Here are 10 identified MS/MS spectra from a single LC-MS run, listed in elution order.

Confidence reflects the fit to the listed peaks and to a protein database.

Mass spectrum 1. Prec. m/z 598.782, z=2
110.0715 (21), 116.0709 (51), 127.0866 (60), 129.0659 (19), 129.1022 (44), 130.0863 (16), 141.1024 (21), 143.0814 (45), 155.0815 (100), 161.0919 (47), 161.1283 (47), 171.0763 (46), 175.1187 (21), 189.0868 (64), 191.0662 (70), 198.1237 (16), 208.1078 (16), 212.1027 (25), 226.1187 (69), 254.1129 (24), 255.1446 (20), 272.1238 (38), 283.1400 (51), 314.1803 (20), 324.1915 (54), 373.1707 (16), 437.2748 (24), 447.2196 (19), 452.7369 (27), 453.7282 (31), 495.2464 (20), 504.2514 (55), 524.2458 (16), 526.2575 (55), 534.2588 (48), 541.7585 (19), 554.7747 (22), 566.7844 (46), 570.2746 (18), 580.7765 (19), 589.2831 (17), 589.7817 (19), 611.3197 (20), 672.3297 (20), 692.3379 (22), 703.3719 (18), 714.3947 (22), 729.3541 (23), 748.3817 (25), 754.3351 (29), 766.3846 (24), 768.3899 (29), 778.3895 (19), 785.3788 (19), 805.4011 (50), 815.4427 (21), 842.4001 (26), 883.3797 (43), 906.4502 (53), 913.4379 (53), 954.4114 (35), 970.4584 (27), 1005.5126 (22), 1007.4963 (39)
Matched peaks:
mz,ion
175.12,y1
754.34,y6
883.38,y7
954.41,y8
314.18,b2
589.78,precursor-18^2
Likeliest peptide: K(+114.04)AESTDFER
Match confidence: probable

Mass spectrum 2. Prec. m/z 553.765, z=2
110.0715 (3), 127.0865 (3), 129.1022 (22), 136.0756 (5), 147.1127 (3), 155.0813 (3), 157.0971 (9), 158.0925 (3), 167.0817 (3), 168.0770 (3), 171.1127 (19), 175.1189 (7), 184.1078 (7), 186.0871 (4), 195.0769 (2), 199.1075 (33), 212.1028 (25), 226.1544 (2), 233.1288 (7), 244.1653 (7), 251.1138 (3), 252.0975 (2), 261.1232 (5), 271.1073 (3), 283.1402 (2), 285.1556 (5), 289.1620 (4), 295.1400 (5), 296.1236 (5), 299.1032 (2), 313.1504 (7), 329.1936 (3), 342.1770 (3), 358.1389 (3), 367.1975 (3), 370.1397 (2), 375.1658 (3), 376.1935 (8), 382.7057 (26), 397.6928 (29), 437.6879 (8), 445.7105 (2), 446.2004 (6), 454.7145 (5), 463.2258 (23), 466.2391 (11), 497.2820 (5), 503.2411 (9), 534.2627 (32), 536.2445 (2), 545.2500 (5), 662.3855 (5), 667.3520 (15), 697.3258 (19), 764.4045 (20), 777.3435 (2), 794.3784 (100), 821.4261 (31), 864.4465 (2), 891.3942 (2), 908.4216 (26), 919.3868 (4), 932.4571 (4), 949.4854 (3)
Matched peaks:
mz,ion
175.12,y1
289.16,y3
376.19,y4
463.23,y5
534.26,y6
697.33,y7
794.38,y8
397.69,y8^2
908.42,y9
454.71,y9^2
503.24,y10^2
199.11,b2
313.15,b3
158.09,y1-17
446.20,y5-17
891.39,y9-17
445.71,y9-18^2
295.14,b3-18
296.12,b3-17
171.11,a2
285.16,a3
545.25,precursor-17^2
184.11,PN-28 internal
212.10,PN internal
233.13,PY-28 internal
261.12,PY internal
375.17,NPY internal
136.08,imm Y
Likeliest peptide: TPNPYASSGGR
Match confidence: confident

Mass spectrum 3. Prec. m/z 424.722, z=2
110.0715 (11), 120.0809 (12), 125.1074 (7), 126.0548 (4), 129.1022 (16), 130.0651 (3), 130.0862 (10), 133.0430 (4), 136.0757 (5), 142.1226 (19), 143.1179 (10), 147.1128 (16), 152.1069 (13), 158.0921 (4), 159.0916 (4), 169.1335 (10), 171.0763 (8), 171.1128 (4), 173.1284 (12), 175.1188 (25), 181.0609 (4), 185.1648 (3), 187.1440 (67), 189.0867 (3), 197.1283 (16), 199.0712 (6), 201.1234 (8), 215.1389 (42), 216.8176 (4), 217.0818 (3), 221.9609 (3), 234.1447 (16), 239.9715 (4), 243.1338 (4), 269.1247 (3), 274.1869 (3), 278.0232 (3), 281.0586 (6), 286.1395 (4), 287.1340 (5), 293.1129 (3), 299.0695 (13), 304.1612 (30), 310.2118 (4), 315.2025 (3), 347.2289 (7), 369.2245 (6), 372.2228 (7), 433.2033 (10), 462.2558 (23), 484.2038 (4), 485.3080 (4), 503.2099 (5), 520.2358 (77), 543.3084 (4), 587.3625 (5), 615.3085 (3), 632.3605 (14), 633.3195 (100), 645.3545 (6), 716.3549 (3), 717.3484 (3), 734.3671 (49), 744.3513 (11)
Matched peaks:
mz,ion
147.11,y1
234.14,y2
347.23,y3
462.26,y4
632.36,y6
217.08,b2
129.10,y1-18
130.09,y1-17
199.07,b2-18
484.20,b5-18
189.09,a2
Likeliest peptide: ESGLDLSK
Match confidence: probable

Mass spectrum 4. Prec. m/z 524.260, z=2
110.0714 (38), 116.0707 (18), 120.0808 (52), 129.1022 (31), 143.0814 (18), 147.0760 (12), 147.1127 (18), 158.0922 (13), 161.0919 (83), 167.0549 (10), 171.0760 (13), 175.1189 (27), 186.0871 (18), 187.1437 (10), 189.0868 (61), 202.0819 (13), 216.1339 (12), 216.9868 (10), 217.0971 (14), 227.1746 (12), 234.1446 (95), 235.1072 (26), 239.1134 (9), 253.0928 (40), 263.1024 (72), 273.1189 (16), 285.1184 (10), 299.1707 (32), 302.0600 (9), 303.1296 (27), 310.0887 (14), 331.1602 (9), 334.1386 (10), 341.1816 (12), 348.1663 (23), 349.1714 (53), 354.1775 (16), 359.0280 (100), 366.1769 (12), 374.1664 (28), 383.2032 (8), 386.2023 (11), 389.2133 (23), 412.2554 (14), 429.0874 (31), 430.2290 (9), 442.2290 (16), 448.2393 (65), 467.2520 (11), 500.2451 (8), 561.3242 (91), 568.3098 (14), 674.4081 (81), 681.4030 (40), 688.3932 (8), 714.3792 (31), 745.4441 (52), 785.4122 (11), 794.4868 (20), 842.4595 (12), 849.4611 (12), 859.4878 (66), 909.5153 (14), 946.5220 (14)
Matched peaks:
mz,ion
147.08,y1
389.21,y2
714.38,y5
785.41,y6
263.10,b2
334.14,b3
500.25,y3-18
235.11,a2
120.08,imm F
Likeliest peptide: FDAPVEK(+114.04)Q
Match confidence: probable

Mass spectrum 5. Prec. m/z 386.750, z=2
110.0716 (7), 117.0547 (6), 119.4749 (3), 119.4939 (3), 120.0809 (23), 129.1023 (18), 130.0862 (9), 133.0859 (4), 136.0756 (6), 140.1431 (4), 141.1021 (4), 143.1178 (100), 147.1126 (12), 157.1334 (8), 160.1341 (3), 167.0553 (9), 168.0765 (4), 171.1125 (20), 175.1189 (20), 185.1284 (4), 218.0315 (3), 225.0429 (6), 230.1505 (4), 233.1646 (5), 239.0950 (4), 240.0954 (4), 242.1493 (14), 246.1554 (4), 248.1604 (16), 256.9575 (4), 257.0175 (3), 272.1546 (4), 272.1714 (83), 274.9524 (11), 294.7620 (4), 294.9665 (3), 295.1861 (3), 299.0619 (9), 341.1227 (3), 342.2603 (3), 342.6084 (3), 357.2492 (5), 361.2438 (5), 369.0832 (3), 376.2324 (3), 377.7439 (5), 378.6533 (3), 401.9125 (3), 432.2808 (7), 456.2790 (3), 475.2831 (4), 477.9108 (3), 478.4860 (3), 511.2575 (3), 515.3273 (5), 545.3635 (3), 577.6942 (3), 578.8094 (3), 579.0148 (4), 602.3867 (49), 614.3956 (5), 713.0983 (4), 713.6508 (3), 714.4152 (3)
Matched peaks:
mz,ion
147.11,y1
248.16,y2
361.24,y3
432.28,y4
545.36,y5
602.39,y6
171.11,b2
129.10,y1-18
130.09,y1-17
230.15,y2-18
143.12,a2
377.74,precursor-18^2
242.15,GLA internal
Likeliest peptide: GLGLALTK
Match confidence: confident

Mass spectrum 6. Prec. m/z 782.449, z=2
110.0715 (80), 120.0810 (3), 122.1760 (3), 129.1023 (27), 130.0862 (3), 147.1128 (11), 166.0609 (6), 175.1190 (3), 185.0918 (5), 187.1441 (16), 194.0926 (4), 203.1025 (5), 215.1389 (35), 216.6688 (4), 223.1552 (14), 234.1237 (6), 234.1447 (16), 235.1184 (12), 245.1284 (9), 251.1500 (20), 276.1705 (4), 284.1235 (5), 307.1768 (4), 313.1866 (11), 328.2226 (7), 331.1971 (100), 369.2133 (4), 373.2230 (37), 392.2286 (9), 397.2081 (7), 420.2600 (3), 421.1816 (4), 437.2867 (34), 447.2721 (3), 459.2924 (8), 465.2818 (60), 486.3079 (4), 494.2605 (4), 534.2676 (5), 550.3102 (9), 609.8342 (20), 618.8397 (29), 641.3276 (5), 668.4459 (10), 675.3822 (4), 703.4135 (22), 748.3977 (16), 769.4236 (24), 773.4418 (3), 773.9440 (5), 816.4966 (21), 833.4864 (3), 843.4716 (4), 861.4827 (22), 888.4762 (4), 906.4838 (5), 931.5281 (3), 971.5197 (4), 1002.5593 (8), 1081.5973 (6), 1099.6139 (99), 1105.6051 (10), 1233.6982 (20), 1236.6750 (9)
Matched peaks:
mz,ion
147.11,y1
234.14,y2
331.20,y3
459.29,y4
703.41,y6
816.50,y7
931.53,y8
1002.56,y9
1099.61,y10
550.31,y10^2
1236.68,y11
618.84,y11^2
675.38,y12^2
215.14,b2
328.22,b3
465.28,b4
748.40,b7
861.48,b8
1105.61,b10
1233.70,b11
129.10,y1-18
130.09,y1-17
313.19,y3-18
1081.60,y10-18
609.83,y11-18^2
447.27,b4-18
843.47,b8-18
187.14,a2
437.29,a4
833.49,a8
773.44,precursor-18^2
185.09,PS internal
223.16,IH-28 internal
235.12,HP internal
245.13,PF internal
251.15,IH internal
276.17,FK internal
284.12,PAD internal
373.22,PFK internal
397.21,PADL internal
421.18,HPAD internal
486.31,LPFK internal
494.26,PADLP internal
641.33,PADLPF internal
110.07,imm H
120.08,imm F
773.94,precursor-18^2 13C
Likeliest peptide: TLIHPADLPFKPSK
Match confidence: confident

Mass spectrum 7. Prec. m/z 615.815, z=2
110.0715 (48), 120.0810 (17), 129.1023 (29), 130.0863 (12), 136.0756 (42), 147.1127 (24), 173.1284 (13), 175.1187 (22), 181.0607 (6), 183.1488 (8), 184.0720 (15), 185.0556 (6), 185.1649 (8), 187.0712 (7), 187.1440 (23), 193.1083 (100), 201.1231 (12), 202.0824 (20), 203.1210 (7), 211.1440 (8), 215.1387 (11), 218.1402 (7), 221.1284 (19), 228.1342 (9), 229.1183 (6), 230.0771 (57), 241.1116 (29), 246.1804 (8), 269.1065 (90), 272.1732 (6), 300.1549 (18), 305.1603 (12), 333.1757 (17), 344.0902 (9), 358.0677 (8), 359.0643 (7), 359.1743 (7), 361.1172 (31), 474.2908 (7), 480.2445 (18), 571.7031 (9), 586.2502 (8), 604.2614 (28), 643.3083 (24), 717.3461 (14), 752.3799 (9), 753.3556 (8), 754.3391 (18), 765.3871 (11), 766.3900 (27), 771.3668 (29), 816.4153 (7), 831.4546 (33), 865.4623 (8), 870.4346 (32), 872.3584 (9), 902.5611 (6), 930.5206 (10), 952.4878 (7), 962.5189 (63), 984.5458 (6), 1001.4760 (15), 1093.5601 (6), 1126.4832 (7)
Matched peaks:
mz,ion
147.11,y1
246.18,y2
474.29,y4
752.38,y6
865.46,y7
962.52,y8
1093.56,y9
269.11,b2
872.36,b7
129.10,y1-18
130.09,y1-17
241.11,a2
604.26,PIYDD internal
717.35,PIYDDI internal
110.07,imm H
136.08,imm Y
Likeliest peptide: HMPIYDDIVK
Match confidence: confident
Probably mixed in: NDMVQYFGEK (2+, m/z 615.78): b2 230.08, y3 333.18, b3 361.12, y4 480.24, y5 643.31, y6 771.37, y7 870.43, y8 1001.48

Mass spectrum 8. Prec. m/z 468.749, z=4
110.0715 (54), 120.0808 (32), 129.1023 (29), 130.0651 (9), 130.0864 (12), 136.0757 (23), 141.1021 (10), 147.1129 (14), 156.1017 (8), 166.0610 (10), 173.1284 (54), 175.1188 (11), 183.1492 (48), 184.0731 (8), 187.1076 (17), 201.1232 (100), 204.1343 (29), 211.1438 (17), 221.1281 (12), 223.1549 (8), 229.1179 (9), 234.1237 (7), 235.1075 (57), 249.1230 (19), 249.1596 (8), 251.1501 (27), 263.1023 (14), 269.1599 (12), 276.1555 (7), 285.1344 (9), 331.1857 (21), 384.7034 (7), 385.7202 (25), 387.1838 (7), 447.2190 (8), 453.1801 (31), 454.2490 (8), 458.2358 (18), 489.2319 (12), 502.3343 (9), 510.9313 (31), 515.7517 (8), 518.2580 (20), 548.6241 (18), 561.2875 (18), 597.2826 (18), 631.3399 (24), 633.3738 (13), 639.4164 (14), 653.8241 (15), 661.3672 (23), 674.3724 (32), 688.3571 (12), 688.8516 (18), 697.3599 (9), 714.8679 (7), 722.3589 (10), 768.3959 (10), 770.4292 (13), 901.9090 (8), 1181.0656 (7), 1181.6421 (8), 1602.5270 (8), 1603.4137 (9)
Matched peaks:
mz,ion
175.12,y1
502.33,y4
633.37,y5
770.43,y6
385.72,y6^2
454.25,y7^2
697.36,y11^2
510.93,y12^3
548.62,y13^3
229.12,b2
688.36,y11-18^2
688.85,y11-17^2
201.12,a2
110.07,imm H
Likeliest peptide: DILHQC(+57.02)VVHHMTLLR
Match confidence: confident

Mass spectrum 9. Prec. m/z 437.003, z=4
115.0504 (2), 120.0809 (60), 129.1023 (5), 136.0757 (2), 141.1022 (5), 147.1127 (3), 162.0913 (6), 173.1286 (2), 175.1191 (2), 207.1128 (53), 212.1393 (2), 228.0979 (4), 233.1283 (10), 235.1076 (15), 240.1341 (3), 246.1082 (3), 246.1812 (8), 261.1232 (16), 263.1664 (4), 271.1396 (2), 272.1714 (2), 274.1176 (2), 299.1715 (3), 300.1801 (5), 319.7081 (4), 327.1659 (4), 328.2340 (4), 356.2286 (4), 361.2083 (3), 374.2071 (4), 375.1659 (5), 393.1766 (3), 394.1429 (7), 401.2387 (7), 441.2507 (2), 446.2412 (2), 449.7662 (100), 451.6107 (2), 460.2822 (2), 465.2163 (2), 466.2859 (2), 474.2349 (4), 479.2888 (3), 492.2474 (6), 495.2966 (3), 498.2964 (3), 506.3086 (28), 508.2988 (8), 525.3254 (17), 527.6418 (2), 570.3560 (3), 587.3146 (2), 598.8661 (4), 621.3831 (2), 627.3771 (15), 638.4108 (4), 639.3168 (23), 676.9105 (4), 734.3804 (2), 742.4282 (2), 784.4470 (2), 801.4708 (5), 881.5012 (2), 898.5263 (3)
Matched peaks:
mz,ion
175.12,y1
272.17,y2
525.33,y4
263.17,y4^2
638.41,y5
319.71,y5^2
801.47,y6
401.24,y6^2
898.53,y7
449.77,y7^2
300.18,y7^3
506.31,y8^2
627.38,y9^2
676.91,y10^2
451.61,y10^3
235.11,b2
393.18,b4
492.25,b5
734.38,b6
508.30,y4-17
621.38,y5-17
784.45,y6-17
881.50,y7-17
441.25,y7-17^2
274.12,b3-18
375.17,b4-18
474.23,b5-18
207.11,a2
228.10,SGT-18 internal
233.13,PY-28 internal
246.11,SGT internal
261.12,PY internal
328.23,K(+114.04)L-28 internal
356.23,K(+114.04)L internal
374.21,LPY internal
120.08,imm F
136.08,imm Y
Likeliest peptide: FSGTVK(+114.04)LPYIPRPR
Match confidence: confident

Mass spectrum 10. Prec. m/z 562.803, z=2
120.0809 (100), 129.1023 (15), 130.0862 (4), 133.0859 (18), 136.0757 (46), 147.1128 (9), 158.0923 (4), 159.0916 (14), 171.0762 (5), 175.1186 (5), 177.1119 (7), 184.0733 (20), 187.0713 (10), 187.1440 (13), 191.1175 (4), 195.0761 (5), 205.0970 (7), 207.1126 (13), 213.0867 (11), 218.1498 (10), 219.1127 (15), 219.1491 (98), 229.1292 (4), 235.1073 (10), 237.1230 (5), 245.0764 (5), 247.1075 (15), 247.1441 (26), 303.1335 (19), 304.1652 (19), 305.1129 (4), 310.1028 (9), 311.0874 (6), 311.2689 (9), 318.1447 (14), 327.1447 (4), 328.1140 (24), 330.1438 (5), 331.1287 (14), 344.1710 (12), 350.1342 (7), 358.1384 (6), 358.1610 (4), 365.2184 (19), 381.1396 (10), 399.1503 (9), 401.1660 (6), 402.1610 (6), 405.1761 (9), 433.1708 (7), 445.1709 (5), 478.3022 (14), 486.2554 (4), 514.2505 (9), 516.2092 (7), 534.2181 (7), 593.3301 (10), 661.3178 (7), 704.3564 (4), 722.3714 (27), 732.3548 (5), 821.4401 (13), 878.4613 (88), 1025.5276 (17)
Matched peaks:
mz,ion
147.11,y1
218.15,y2
365.22,y3
478.30,y4
593.33,y5
722.37,y6
821.44,y7
878.46,y8
1025.53,y9
247.14,b2
304.17,b3
129.10,y1-18
130.09,y1-17
704.36,y6-18
219.15,a2
191.12,FA-28 internal
205.10,FG internal
219.11,FA internal
245.08,ED internal
358.16,EDL internal
401.17,GVED internal
120.08,imm F
Likeliest peptide: VFGVEDLFAK
Match confidence: confident

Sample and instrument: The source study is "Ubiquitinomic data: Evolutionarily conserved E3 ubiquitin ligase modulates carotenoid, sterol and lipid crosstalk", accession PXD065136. The specimen is from Phaffia rhodozyma. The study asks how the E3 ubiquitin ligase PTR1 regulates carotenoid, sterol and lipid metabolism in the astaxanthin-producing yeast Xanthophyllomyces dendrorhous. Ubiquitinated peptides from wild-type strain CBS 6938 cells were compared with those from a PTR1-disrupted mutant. Enzyme: trypsin. Spectra were acquired by HCD fragmentation; the instrument was Q Exactive HF-X.